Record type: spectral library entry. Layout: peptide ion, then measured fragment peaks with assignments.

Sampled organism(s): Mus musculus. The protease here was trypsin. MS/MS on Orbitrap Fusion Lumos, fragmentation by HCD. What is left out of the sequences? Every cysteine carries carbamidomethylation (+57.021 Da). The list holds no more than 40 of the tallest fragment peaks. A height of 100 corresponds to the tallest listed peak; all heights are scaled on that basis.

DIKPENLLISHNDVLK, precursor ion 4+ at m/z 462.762
```text
[156.102:8],
[199.108:7] int PE-CO,
[199.181:28] int LL-CO,
[201.124:100] a2,
[225.099:15] int SH,
[226.155:9] int KP,
[227.104:10] int PE,
[227.176:11] int LL,
[229.119:11] b2,
[260.198:15] y2,
[329.146:10] int NDV,
[341.147:24] int PEN,
[359.268:10] y3,
[363.203:36] y6++,
[367.137:7] int HND,
[406.719:70] y7++,
[452.219:13],
[454.170:14] int SHND,
[454.239:12],
[466.209:8] int HNDV,
[469.243:12] int KPEN,
[519.805:18] y9++,
[535.304:8],
[537.306:14],
[540.647:8] y14+++,
[553.240:20],
[565.303:10] b5-H2O,
[567.258:8],
[582.328:16],
[583.316:19] b5,
[588.338:23] y5,
[666.323:26],
[680.335:23] b6-NH3,
[697.358:39] b6,
[725.398:22] y6,
[746.415:7] y13++,
[779.410:11],
[810.442:13] b7,
[812.432:70] y7,
[925.515:18] y8
```
Confidence: 0.99

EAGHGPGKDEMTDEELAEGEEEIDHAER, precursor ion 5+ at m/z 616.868
```text
[171.113:11],
[173.092:16] a2,
[175.119:17] y1,
[187.072:15] int EG,
[201.088:18] b2,
[241.083:14] int EE-H2O,
[245.078:11] int DE,
[259.093:16] int EE,
[316.115:10] int EGE,
[375.201:20] y3,
[426.207:10] y7-H2O++,
[490.728:18] y8-H2O++,
[499.733:23] y8++,
[512.260:48] y4,
[522.268:10],
[555.248:12],
[564.255:10] y9++,
[592.766:100] y10++,
[627.288:58] y5,
[648.282:52] y11-H2O++,
[654.274:32] b13-H2O++,
[657.287:57] y11++,
[663.279:26] b13++,
[674.794:11],
[692.805:72] y12++,
[718.795:25] b14-H2O++,
[727.800:28] b14++,
[740.371:39] y6,
[749.351:13] y13++,
[774.312:12],
[783.316:40] b15-H2O++,
[792.322:75] b15++,
[848.863:17] b16++,
[862.429:13],
[869.415:35] y7,
[948.460:11],
[949.462:34],
[998.456:30] y8,
[1062.545:17],
[1184.520:22] y10
```
Confidence: 0.99

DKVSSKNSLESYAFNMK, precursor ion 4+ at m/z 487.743
```text
[159.076:21],
[173.128:12] int SL-CO,
[175.119:28],
[182.081:15],
[199.181:27],
[201.123:21] int SL,
[209.092:10],
[223.108:23],
[226.119:27] b2-H2O,
[227.175:23],
[244.130:28] b2,
[262.119:17] int FN,
[278.153:31] y2,
[325.186:14] b3-H2O,
[333.157:19] int AFN,
[343.198:23] b3,
[351.877:15],
[375.171:15] y3-NH3,
[384.228:11],
[392.197:39] y3,
[430.757:10],
[466.263:14],
[478.283:13],
[479.282:16],
[479.772:11],
[480.267:18] b9++,
[521.268:29],
[537.320:12],
[539.265:81] y4,
[575.835:14],
[588.312:14],
[610.303:100] y5,
[634.359:13],
[635.354:26],
[637.838:20],
[638.328:12],
[747.438:14],
[748.436:30],
[773.365:14] y6,
[860.405:15] y7
```
Confidence: 0.99

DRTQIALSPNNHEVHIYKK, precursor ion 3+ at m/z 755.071
```text
[175.119:22],
[212.103:20] int PN,
[275.209:51] y2,
[292.167:48] int YK,
[366.179:19] int HEV,
[438.273:42] y3,
[501.245:25] b4,
[551.360:21] y4,
[569.342:20],
[614.333:40] b5,
[674.347:39] b12++,
[685.366:64] b6,
[689.868:27] y11++,
[690.370:29] y11++ 13C,
[705.865:23],
[706.359:59],
[706.705:22],
[724.869:25] y12-NH3++,
[725.371:30] y12-NH3++ 13C,
[730.361:26] b13-NH3++,
[730.868:30] b13-NH3++ 13C,
[738.868:97] b13++,
[749.401:32] precursor-NH3+++,
[770.455:34] y6-NH3,
[779.891:19] b14-NH3++,
[787.487:23] y6,
[788.404:71] b14++,
[798.451:69] b7,
[842.935:48],
[848.421:25] b15-NH3++,
[856.932:87] b15++,
[857.445:98],
[867.473:28] b8-H2O,
[885.484:100] b8,
[913.475:34] b16++,
[916.527:23] y7,
[995.507:26],
[1053.588:20] y8,
[1096.583:27] b10,
[1210.624:58] b11
```
Confidence: 0.99